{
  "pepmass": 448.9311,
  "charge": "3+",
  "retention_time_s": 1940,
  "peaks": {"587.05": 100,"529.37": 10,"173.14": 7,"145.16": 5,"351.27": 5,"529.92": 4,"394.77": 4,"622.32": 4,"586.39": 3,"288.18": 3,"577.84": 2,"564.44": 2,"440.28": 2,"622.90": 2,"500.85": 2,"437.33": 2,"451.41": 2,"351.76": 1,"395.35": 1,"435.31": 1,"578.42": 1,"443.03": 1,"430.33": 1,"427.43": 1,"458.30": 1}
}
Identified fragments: 564.44 y2 +LK(tmtpro) | 351.27 y3 2+ +H | 394.77 y4 2+ +S | 500.85 y6 2+ +IV | 529.37 y7 2+ +G | 587.05 y8 2+ +D | 622.32 y9 2+ +A | 173.14 b2 +TA | 288.18 b3 +D | 458.30 b5 +GI | 440.28 b5-H2O | 145.16 a2
Top candidate: TADGIVSHLK(tmtpro) 99%
Modifications: a TMTpro tag on K10 | Share of listed intensity explained: 86% | Backbone bonds with an ion: 8 of 9 | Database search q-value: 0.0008 | Protein's organism: Homo sapiens

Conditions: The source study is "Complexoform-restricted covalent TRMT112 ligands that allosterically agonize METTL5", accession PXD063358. This sample is of Homo sapiens origin. Sample details: strain: Ramos; material: cells; extract: streptavidin enrichment of probe-labelled proteins (protein-directed ABPP); method: TMT multiplex, MS3, Orbitrap; multiplexed conditions: DMSO or competitors FWG-1A, FWG-1B, FWG-2A, FWG-2B (50 µM, 3 h) followed by alkyne probes FWG-3A, FWG-3B, FWG-4A, FWG-4B (10 µM, 1 h); fraction: 05. Enzyme: trypsin. Spectra were acquired by CID fragmentation. Fragment tolerance: 0.5 m/z.